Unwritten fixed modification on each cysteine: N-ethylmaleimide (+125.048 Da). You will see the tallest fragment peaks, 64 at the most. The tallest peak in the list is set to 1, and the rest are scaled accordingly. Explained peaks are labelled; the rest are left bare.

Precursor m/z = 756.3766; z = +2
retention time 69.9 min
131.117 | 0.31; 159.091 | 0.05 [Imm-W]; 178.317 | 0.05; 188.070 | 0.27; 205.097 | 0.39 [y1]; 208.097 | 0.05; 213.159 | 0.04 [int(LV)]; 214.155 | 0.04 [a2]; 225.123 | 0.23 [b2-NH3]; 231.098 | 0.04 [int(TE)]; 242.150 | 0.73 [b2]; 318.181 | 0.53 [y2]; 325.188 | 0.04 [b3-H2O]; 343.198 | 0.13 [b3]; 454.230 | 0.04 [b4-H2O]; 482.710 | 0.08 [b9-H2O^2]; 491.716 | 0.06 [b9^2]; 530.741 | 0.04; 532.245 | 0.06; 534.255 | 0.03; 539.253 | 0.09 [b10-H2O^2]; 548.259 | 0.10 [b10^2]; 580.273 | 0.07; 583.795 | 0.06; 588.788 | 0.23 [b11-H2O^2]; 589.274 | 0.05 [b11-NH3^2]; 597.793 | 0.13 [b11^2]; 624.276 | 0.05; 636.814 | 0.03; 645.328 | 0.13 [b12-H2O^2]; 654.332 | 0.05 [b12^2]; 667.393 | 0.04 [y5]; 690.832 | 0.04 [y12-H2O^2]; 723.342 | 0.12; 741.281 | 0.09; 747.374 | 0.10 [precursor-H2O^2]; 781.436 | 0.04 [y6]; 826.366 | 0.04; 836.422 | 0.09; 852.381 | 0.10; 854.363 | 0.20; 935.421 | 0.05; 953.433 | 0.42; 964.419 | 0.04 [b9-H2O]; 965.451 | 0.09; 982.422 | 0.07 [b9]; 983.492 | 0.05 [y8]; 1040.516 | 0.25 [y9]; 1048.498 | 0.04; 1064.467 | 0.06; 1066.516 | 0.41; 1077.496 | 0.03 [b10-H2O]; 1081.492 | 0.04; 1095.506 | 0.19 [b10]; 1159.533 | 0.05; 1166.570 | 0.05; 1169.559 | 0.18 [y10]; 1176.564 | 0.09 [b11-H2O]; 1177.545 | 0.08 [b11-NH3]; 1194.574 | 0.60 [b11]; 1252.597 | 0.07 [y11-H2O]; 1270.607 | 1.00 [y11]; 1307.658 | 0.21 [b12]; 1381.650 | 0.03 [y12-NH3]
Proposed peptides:
  LQTEGSDNHLVLW: 0.99
PTMs: none
Elemental formula: C67H102N18O22
Monoisotopic mass: 1510.7416 Da
Mass error: -2.0 ppm
Explained intensity: 69%
Backbone bonds with an ion: 10 of 12
Observed mass: 1510.739 Da
Peptide ends: one end was not made by the enzyme

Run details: Species listed for the study: Yarrowia lipolytica and Rhodotorula toruloides. Digested with trypsin. The data were collected using HCD fragmentation.